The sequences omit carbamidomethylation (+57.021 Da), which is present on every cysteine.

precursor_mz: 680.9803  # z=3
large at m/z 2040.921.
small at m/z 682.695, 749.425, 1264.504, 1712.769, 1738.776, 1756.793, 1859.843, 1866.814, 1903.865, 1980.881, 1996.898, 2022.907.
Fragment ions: 749.425: y(6), 1756.793: y(13), 1903.865: y(14), 1866.814: b(14), 1738.776: y(13)-H2O, 2040.921: precursor
Call: HFYWYLTNEGIQYLR with a calcium ion in place of two protons (+37.947 Da); the site is not settled, about even, 40%
Precursor neutral mass: 2039.919 Da

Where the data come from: Source species: Mus musculus. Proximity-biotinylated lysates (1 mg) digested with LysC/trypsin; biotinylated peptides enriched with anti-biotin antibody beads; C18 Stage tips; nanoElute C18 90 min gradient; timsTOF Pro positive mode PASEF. Recorded for this sample: treatment: proximity-dependent biotinylation of Lima1 interactors; extract: anti-biotin antibody enrichment of biotinylated peptides. Protease: trypsin. Data were collected on timsTOF Pro. These are deconvoluted peaks, so an ion of higher charge, the precursor included, can appear at its 1+ m/z.